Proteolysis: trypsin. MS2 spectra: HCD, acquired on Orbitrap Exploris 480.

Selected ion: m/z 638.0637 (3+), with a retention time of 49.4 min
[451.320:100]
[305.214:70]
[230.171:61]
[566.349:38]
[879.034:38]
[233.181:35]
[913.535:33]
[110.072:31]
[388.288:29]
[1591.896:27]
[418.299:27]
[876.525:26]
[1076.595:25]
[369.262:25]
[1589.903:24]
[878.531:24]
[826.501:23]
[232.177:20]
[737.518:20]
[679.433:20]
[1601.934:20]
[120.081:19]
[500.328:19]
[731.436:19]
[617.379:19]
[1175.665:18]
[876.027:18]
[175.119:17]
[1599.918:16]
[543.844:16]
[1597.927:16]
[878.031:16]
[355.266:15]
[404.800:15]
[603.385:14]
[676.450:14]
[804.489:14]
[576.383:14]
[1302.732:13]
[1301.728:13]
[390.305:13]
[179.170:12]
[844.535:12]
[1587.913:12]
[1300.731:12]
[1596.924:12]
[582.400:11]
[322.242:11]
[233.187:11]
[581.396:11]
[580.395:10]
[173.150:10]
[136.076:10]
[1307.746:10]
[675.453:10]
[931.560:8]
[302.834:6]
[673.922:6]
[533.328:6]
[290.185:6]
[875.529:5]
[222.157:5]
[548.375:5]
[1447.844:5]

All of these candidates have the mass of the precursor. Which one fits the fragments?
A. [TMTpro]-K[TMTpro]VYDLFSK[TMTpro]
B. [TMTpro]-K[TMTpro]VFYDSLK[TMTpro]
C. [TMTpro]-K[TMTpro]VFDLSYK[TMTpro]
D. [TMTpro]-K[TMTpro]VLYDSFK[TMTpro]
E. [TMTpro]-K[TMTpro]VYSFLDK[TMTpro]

Candidate E, [TMTpro]-K[TMTpro]VYSFLDK[TMTpro]. Matched b and y ions: 8 for A, 6 for B, 6 for C, 6 for D and 14 for E.

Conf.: firm, 99%
Interpreted peaks: 451.320 y1 | 566.349 y2 | 679.433 y3 | 826.501 y4 | 913.535 y5 | 1076.595 y6 | 1175.665 y7 | 737.518 b1 | 369.262 b1++ | 500.328 b3++ | 543.844 b4++ | 617.379 b5++ | 673.922 b6++ | 731.436 b7++ | 120.081 imm(F) | 136.076 imm(Y) | 305.214 intact tag